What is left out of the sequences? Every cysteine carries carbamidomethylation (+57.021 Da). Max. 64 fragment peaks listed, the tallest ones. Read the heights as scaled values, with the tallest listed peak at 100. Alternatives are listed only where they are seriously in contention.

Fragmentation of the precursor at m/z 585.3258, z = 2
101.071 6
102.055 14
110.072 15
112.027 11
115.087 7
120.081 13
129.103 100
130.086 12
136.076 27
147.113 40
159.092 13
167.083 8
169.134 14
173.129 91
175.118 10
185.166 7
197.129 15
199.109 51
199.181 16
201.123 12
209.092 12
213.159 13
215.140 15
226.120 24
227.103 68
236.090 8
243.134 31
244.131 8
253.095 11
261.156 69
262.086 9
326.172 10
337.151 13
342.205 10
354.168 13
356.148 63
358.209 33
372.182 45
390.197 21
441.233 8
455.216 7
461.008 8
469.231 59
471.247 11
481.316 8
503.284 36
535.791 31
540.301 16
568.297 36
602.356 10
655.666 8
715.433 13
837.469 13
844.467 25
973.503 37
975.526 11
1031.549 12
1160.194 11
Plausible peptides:
* VPEELVIENK (confidence 99%)
Chemical formula: C52H88N12O18 | Precursor mass error: +2.6 ppm | Explained intensity: 51% | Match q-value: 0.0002 | Protein match: Transcription termination/antitermination protein NusG (nusG, S6A7Z4) | Residues: 41-50 | Measured neutral mass: 1168.637 Da | Stretches of unproven order: none
Fragment matches:
101.071 6 ?
102.055 14 immonium E
110.072 15 ?
112.027 11 ?
115.087 7 ?
120.081 13 ?
129.103 100 y1-18
130.086 12 y1-17
136.076 27 ?
147.113 40 y1
159.092 13 ?
167.083 8 ?
169.134 14 a2
173.129 91 ?
175.118 10 ?
185.166 7 ?
197.129 15 b2
199.109 51 ?
199.181 16 ?
201.123 12 ?
209.092 12 ?
213.159 13 ?
215.140 15 ?
226.120 24 ?
227.103 68 ?
236.090 8 ?
243.134 31 ?
244.131 8 y2-17
253.095 11 ?
261.156 69 y2
262.086 9 ?
326.172 10 b3
337.151 13 ?
342.205 10 internal ELV
354.168 13 ?
356.148 63 internal PEE
358.209 33 ?
372.182 45 y3-18
390.197 21 y3
441.233 8 ?
455.216 7 b4
461.008 8 ?
469.231 59 internal PEEL
471.247 11 internal EELV
481.316 8 ?
503.284 36 y4
535.791 31 y9^2
540.301 16 a5
568.297 36 b5
602.356 10 y5
655.666 8 ?
715.433 13 y6
837.469 13 ?
844.467 25 y7
973.503 37 ?
975.526 11 ?
1031.549 12 ?
1160.194 11 ?

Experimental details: Experimental condition: organism: Treponema pedis; material: cell pellet. Digest: trypsin. Note that the instrument was Q Exactive.